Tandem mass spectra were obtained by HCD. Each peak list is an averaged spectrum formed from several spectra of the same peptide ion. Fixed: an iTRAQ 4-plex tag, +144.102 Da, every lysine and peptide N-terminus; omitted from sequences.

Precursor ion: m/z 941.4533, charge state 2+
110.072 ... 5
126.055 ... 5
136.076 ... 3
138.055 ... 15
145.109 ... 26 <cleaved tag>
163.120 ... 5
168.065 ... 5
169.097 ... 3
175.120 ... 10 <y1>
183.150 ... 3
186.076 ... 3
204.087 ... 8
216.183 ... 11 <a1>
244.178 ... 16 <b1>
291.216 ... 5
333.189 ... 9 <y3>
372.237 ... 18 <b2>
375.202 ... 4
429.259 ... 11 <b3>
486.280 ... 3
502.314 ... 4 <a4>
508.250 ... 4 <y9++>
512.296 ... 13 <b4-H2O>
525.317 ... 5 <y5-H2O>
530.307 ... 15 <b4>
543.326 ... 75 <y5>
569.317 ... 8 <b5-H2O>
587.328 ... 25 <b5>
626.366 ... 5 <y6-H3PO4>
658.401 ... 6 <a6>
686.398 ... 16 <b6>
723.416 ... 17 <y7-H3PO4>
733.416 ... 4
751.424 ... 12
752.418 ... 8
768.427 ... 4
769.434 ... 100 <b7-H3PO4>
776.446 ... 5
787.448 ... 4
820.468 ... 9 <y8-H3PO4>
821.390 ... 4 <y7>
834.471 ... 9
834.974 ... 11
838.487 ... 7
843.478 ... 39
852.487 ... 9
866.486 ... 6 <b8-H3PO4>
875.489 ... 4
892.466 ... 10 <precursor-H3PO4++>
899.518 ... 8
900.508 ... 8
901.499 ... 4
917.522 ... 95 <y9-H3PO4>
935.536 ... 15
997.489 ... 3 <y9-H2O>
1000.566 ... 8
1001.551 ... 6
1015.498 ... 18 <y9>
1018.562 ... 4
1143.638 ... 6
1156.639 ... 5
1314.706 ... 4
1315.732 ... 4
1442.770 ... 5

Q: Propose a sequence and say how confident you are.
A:
1) VQGTGVT[Phospho]PPPT[Phospho]PLGTR: high

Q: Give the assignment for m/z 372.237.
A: m/z 372.237 is identified as b2, representing the first 2 residues (VQ), charge 1+.

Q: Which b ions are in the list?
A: b1, b2, b3, b4, b5 and b6.